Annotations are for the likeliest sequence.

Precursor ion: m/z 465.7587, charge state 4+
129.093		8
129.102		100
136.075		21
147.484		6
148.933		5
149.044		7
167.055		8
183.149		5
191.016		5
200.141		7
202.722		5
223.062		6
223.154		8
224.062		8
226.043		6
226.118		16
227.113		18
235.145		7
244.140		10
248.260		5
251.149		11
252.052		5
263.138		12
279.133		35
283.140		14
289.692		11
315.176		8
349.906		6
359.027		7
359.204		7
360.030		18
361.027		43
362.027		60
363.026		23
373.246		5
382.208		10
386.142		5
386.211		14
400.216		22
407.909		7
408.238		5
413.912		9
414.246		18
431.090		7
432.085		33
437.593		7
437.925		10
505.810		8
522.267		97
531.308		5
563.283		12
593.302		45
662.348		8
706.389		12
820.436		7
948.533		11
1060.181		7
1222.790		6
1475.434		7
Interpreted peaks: 279.133 (y2) | 522.267 (y4) | 593.302 (y5) | 706.389 (y6) | 820.436 (y7) | 948.533 (y8) | 531.308 (y9 2+) | 400.216 (b4) | 563.283 (b5) | 662.348 (b6) | 283.140 (b3-H2O) | 382.208 (b4-H2O) | 315.176 (ASR internal) | 136.075 (immonium Y)
Match: GDKVYVHLKNLASRPY (0.99)
Calculated mass: 1859.0054 Da
Intensity explained: 34%
Cleavages seen: 10 of 15
Protein: Ceruloplasmin (CP, P00450)
Position in protein: 102-117
Measured neutral mass: 1859.006 Da
Residues the ladder does not order: G1-V4, S13-R14, P15-Y16

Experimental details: Sample species: Homo sapiens. Sample details: material: kidney tumour tissue; clinical group: renal cell carcinoma; extract: HLA class I immunopeptides (W6/32 immunoprecipitation); fraction: 4. No protease digestion was performed before the peptides were measured. The mass spectrometer used for acquisition was Q Exactive HF.